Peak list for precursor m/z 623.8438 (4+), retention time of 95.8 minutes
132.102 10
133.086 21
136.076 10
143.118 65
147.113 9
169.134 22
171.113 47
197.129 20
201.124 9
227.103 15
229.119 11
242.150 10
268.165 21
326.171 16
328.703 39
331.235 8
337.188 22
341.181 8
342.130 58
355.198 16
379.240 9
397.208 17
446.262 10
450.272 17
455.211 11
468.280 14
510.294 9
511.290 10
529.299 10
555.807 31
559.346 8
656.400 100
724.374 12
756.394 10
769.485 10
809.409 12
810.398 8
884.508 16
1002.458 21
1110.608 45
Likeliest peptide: AVASSLLDSAPVASLPEDIPLDALK
Posterior probability: 90%
Modifications: none; Formula: C111H186N26O38; Precursor error: +1.6 ppm; Bonds covered: 11 of 24; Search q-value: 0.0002; Protein match: Serine decarboxylase (AXG93_1420s1010, A0A176VWP5); Residues: 24-48; Precursor neutral mass: 2491.346 Da; Order not shown by the fragments: A1-V2, S4-L6, L7-L15, P16-E17, A23-L24
Labelled peaks:
  656.400 y6
  143.118 a2
  342.130 PED internal
  171.113 b2
  1110.608 y10
  328.703 y6++
  555.807 y10++
  169.134 PV-CO internal
  268.165 APV internal
  197.129 PV internal
  397.208 PLDA internal
  884.508 y8
  326.171 DIP internal
  355.198 SAPV internal
  227.103 PE internal
  468.280 PVASL internal
  455.211 LPED internal
  229.119 LD internal
  511.290 b6-H2O
  242.150 b3
  769.485 y7
  529.299 b6
  446.262 y4
  201.124 SL internal
  510.294 PLDAL internal
  147.113 y1
  559.346 y5
  331.235 y3

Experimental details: Organism: Marchantia polymorpha. Peptides were generated by digestion with trypsin. MS2 spectra: HCD, acquired on Q Exactive.